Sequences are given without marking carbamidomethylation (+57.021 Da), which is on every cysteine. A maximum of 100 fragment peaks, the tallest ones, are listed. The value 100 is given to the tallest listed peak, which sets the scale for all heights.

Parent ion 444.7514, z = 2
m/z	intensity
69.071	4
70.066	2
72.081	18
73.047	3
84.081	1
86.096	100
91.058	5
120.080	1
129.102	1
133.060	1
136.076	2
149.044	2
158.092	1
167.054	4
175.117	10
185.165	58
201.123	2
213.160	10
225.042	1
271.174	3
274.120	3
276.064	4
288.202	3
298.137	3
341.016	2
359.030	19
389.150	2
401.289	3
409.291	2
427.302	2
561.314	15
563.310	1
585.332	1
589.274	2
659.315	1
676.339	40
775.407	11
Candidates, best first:
- IVDCIIR, probability 0.99
Modifications: only the fixed ones; Elemental formula: C38H69N11O11S; Share of listed intensity explained: 82%; Cleavages seen: 6 of 6; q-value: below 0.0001; Protein match: Fatty acid synthase subunit beta (FAS1, P07149); Residues whose order the peaks leave open: none
Fragment annotation: 175.117 -> y_1, 288.202 -> y_2, 401.289 -> y_3, 561.314 -> y_4, 676.339 -> y_5, 775.407 -> y_6, 213.160 -> b_2, 158.092 -> y_1-NH3, 271.174 -> y_2-NH3, 659.315 -> y_5-NH3, 185.165 -> a_2, 274.120 -> int CI, 276.064 -> int DC, 389.150 -> int DCI, 72.081 -> imm. V, 86.096 -> imm. L/I

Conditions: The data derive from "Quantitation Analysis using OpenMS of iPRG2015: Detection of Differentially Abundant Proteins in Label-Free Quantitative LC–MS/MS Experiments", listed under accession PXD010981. The sample was taken from Saccharomyces cerevisiae. The sample: strain: S288c (ATCC 204508); material: tryptic digest of whole cells with spiked-in protein digests; spike-in mixture: sample 1. Cleaved with trypsin. Mass spectrometer Q Exactive, fragmentation HCD.